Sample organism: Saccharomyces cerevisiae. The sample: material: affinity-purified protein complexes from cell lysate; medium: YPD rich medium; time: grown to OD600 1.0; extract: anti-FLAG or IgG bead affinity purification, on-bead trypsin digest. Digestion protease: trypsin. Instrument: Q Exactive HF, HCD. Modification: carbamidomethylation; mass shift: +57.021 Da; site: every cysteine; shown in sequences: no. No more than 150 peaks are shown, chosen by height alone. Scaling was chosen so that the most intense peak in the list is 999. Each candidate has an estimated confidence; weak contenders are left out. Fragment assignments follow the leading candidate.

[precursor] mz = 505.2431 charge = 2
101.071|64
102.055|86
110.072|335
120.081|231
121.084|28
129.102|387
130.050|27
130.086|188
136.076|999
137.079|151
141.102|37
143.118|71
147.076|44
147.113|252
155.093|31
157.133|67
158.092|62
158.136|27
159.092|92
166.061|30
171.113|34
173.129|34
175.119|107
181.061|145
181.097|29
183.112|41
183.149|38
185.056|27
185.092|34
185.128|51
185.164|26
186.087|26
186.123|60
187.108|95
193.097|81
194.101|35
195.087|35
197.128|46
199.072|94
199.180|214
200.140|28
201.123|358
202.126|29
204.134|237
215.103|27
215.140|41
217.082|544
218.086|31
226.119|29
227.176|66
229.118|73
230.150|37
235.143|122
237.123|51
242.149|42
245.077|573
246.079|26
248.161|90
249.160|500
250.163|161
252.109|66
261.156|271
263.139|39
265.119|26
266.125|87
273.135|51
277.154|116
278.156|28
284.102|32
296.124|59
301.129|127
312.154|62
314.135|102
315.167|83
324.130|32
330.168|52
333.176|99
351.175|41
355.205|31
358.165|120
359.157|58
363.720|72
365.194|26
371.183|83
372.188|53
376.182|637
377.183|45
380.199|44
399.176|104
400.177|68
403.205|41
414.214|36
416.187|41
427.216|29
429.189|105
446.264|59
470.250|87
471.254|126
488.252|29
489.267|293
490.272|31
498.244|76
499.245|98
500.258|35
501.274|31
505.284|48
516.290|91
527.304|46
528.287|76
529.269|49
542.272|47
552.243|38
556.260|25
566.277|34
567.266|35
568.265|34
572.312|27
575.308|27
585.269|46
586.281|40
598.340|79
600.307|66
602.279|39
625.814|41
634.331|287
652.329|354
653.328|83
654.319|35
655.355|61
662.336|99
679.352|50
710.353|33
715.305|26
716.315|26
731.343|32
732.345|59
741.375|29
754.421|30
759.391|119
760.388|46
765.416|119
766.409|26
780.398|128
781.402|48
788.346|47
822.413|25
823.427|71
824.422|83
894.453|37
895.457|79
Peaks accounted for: 147.113 y1 +K; 204.134 y2 +G; 261.156 y3 +G; 376.182 y4 +N[Deamidated]; 489.267 y5 +I; 652.329 y6 +Y; 765.416 y7 +I; 894.453 y8 +E; 245.077 b2 +DE; 129.102 y1-18; 130.086 y1-17; 186.123 y2-18; 187.108 y2-17; 359.157 y4-17; 788.346 b7-18; 217.082 a2; 330.168 a3; 102.055 imm. E; 136.076 imm. Y; 137.079 imm. Y iso1; 218.086 a2 iso1; 246.079 b2 iso1; 377.183 y4 iso1; 490.272 y5 iso1; 653.328 y6 iso1
Proposed sequence: DEIYIN[Deamidated]GGK [99%]
Formula: C44H68N10O17
Cleavages seen: 8 of 8
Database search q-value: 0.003